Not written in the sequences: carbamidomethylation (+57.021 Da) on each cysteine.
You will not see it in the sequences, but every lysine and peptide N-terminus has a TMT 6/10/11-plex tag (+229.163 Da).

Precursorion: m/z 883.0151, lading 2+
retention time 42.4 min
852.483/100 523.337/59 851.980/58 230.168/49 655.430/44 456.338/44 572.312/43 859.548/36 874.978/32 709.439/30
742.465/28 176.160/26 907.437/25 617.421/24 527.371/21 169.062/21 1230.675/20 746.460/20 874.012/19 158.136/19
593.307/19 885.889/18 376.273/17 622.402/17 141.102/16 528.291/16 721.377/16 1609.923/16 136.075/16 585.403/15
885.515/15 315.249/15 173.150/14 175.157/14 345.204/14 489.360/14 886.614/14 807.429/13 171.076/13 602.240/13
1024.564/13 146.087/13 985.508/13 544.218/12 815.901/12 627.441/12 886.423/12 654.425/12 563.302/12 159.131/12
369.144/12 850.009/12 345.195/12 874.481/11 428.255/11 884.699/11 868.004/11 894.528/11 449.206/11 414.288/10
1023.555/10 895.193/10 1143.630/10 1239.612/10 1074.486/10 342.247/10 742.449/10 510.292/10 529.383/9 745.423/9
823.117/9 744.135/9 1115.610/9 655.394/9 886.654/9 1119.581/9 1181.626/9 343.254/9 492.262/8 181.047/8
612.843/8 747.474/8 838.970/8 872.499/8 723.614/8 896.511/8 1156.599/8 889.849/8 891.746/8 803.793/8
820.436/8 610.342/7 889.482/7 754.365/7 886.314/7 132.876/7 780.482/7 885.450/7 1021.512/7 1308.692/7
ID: LIAGASEGGASVFK
Estimated probability: 99%
Chemical formula: C74[13C]8H135N17[15N]2O23
Calculated mass: 1764.0187 Da
Bond coverage: 12 of 13
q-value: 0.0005
Observed mass: 1764.016 Da
Residues the ladder does not order: none
Explained peaks: 230.168 (cleaved tag) | 343.254 (b1) | 376.273 (y1) | 456.338 (b2) | 523.337 (y2) | 527.371 (b3) | 622.402 (y3) | 655.430 (b5) | 709.439 (y4) | 742.465 (b6) | 780.482 (y5) | 874.012 (parent-H2O^2) | 874.481 (parent-NH3^2) | 894.528 (y7) | 1023.555 (y8) | 1143.630 (b11) | 1181.626 (y10)

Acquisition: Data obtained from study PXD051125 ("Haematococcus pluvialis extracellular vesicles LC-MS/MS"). Recorded for this sample: organism: Haematococcus pluvialis; material: extracellular vesicles from culture medium; treatment: high light (350 µmol/m2/s) and sodium acetate (45 mM) stress; extract: exosome protein extraction kit, tryptic peptides; method: TMT labelling, HPLC fractionation, LC-MS/MS. The protein sample was treated with trypsin for digestion.